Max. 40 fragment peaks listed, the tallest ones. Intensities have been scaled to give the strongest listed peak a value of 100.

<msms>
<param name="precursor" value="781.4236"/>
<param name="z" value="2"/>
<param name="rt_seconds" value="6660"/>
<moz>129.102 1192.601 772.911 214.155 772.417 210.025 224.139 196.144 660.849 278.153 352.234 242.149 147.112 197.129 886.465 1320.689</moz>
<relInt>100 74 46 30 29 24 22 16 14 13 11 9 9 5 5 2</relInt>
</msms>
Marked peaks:
147.112  y1
278.153  y2
1192.601  y10
1320.689  y11
660.849  y11^2
242.149  b2
129.102  y1-H2O
224.139  b2-H2O
352.234  b3-H2O
214.155  a2
772.417  parent-H2O^2
772.911  parent-NH3^2
Plausible peptides:
- QLKPYQVNAELMK (0.90)
Modifications: none | Molecular formula: C70H116N18O20S | Calculated monoisotopic mass: 1560.8334 Da | Share of listed intensity explained: 88% | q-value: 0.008 | Protein: Ornithine carbamoyltransferase, catabolic (arcB, Q88P53) | Location: 250-262 | Observed mass: 1560.833 Da | Order taken from the database: Q1-L2, P4-L11

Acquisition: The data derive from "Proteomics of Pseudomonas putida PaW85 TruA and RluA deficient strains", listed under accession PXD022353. The analysed material came from Pseudomonas putida KT2440. The sample: strain: PaW85 (KT2440 isogenic); material: whole cells; genotype: wild type; medium: M9 glucose + casamino acids; time: mid-log phase. Digestion: trypsin. Instrument | LTQ Orbitrap XL.